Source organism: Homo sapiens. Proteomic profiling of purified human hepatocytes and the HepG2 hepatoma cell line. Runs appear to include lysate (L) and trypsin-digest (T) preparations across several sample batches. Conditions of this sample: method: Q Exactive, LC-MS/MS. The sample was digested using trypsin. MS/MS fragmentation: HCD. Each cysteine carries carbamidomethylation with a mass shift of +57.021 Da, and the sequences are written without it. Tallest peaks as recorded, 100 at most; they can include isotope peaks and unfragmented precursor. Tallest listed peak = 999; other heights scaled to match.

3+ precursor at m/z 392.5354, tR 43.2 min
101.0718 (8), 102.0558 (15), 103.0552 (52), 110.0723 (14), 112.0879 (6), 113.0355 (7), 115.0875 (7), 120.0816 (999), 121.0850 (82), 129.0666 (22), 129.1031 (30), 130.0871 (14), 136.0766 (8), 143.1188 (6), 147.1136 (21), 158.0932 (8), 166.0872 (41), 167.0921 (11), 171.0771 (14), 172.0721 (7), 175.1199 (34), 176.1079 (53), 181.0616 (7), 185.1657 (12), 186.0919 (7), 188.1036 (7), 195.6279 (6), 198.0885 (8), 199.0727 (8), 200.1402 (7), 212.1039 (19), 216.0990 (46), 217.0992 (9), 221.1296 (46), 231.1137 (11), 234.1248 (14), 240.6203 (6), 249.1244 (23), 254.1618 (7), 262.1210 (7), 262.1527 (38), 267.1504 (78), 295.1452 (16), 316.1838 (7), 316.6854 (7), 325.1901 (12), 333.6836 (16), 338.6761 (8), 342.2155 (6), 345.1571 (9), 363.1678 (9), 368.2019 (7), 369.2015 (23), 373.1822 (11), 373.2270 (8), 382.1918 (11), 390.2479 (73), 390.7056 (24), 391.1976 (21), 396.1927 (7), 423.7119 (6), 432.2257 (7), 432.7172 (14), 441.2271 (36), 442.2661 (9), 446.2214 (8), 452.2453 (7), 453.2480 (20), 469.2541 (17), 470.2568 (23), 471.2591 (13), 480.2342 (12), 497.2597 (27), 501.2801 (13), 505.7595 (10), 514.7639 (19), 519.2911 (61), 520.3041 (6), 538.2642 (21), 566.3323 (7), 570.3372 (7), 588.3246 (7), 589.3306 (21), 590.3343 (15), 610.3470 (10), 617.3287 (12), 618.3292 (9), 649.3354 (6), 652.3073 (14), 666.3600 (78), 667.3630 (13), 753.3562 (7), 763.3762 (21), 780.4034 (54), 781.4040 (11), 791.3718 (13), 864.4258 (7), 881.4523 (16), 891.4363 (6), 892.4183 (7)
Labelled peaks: imm E (102.0558), imm R-NH3 (112.0879), imm F (120.0816), imm F iso1 (121.0850), y1-H2O (129.1031), y1-NH3 (130.0871), y1 (147.1136), int TN-CO (188.1036), y3++ (195.6279), int TN-H2O (198.0885), int TN (216.0990), int FT-CO (221.1296), int FT-H2O (231.1137), int NF-CO (234.1248), int FT (249.1244), int NF (262.1210), a2 (267.1504), b2 (295.1452), y5++ (333.6836), int FTN-H2O (345.1571), int FTN (363.1678), a3 (368.2019), int ESR (373.1822), y6-NH3++ (382.1918), y3 (390.2479), y6++ (390.7056), b3 (396.1927), y7-H2O++ (432.2257), y7-NH3++ (432.7172), y7++ (441.2271), y4-H2O (501.2801), y8-H2O++ (505.7595), y8++ (514.7639), y4 (519.2911), y5-NH3 (649.3354), y5 (666.3600), y5 iso1 (667.3630), y6-NH3 (763.3762), y6 (780.4034), y6 iso1 (781.4040), y7-NH3 (864.4258), y7 (881.4523)
Likeliest peptide: FFTNFESRK 99%
Theoretical neutral mass: 1174.5771 Da; Precursor mass error: +6.2 ppm; Backbone bonds with an ion: 7 of 8; Species: Homo sapiens; Residues the ladder does not order: S7-R8